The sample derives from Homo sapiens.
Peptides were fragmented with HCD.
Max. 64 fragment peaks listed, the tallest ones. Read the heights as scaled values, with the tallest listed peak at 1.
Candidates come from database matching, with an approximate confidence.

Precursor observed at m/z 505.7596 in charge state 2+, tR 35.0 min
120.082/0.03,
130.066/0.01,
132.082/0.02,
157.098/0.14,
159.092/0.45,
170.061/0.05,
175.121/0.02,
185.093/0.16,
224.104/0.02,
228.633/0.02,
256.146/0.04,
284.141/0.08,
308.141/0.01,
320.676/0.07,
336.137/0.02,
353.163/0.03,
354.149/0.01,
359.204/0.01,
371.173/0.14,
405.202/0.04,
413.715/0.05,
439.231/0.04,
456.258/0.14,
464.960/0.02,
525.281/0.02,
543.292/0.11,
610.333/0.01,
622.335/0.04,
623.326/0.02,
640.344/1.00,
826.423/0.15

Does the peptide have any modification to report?
Modifications to report: none.

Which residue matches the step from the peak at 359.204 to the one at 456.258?
It works out to 97.054, which fits proline (P) (residue mass 97.053).

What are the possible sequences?
SPWPSPPSR
How sure: 0.99

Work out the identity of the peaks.
175.121 → y1
359.204 → y3
456.258 → y4
228.633 → y4++
543.292 → y5
640.344 → y6
320.676 → y6++
826.423 → y7
413.715 → y7++
185.093 → b2
371.173 → b3
439.231 → y4-NH3
525.281 → y5-H2O
622.335 → y6-H2O
405.202 → y7-NH3++
353.163 → b3-H2O
157.098 → a2
256.146 → int(PW-CO)
284.141 → int(PW)
159.092 → imm(W)